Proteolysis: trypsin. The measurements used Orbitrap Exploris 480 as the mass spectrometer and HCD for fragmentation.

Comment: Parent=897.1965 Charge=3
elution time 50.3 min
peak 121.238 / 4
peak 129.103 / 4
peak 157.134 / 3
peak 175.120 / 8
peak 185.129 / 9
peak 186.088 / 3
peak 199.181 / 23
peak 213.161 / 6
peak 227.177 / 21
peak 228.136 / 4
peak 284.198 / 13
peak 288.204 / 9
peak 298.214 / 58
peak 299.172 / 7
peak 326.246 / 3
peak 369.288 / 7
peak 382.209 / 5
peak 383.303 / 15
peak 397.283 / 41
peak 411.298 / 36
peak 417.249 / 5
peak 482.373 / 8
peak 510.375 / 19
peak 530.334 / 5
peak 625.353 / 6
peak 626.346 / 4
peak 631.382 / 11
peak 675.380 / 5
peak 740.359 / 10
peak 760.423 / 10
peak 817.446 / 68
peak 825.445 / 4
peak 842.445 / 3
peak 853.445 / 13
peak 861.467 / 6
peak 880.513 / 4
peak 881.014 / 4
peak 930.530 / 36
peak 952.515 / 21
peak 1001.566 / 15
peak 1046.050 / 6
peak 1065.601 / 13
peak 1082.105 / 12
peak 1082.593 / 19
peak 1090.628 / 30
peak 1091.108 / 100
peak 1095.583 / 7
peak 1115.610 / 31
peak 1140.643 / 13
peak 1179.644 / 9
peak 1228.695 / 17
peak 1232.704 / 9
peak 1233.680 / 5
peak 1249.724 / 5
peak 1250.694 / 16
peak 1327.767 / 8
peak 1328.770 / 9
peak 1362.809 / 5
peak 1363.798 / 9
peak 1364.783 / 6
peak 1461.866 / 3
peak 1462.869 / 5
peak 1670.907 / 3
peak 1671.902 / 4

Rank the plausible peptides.
- IIALVPGINKDDIVINAIGETLELR (0.99)

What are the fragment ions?
157.134 -> int. IA-CO; 175.120 -> y1; 185.129 -> int. IA; 186.088 -> int. NA; 199.181 -> a2; 213.161 -> int. LV; 227.177 -> b2; 228.136 -> int. IN; 284.198 -> int. ALV; 288.204 -> y2; 298.214 -> b3; 299.172 -> int. INA; 326.246 -> int. IVI; 382.209 -> int. PGIN; 383.303 -> a4; 397.283 -> int. IALV; 411.298 -> b4; 417.249 -> y3; 530.334 -> y4; 631.382 -> y5; 760.423 -> y6; 817.446 -> y7; 930.530 -> y8; 1001.566 -> y9; 1115.610 -> y10; 1228.695 -> y11; 1232.704 -> b12-NH3; 1249.724 -> b12; 1327.767 -> y12; 1328.770 -> y12 13C; 1362.809 -> b13; 1461.866 -> b14; 1462.869 -> b14 13C; 1670.907 -> y15; 1671.902 -> y15 13C

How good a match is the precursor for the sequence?
The theoretical m/z is 897.1881, which gives an error of +9.3 ppm.

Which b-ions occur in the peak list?
b2, b3, b4, b12, b13 and b14.

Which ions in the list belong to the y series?
y1, y2, y3, y4, y5, y6, y7, y8, y9, y10, y11, y12 and y15.